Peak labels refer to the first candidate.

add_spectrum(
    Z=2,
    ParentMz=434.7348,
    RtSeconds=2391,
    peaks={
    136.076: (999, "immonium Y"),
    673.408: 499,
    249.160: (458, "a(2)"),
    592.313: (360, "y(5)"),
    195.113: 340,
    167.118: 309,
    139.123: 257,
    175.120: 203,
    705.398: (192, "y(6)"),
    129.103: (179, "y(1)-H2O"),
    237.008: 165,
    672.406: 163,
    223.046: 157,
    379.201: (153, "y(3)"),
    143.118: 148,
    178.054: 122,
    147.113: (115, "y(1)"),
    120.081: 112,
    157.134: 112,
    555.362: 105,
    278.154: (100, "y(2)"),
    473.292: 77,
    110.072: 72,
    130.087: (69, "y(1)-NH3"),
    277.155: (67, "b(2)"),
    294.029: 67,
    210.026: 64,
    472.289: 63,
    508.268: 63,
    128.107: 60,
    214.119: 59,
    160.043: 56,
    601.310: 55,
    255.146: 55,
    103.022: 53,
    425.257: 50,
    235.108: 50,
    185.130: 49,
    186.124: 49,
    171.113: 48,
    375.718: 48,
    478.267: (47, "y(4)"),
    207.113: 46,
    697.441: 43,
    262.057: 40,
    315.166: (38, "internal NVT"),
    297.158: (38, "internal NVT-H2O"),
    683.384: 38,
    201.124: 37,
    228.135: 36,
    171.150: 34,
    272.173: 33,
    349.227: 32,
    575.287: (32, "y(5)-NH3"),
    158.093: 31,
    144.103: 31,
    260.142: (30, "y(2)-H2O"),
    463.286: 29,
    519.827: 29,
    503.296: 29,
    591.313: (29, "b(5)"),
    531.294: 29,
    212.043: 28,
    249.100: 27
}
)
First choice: YLNVTMK
Certainty: 99%
Mods: none
Monoisotopic mass: 867.4524 Da
Error: +3.0 ppm
Protein match: Glycoside hydrolase family 9 protein (KB449_19600, A0ABT6TK39)
Protein positions: 116-122
Residues the ladder does not order: none

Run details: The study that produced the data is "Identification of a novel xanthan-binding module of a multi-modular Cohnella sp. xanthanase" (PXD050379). Species sampled: Cohnella sp. Experimental condition: strain: 56 VKM B-36720; genome: JAZDQE000000000; material: culture supernatant (secretome); extract: in-gel tryptic digest. Enzyme used for proteolysis: trypsin. MS/MS on Q Exactive HF, fragmentation by HCD.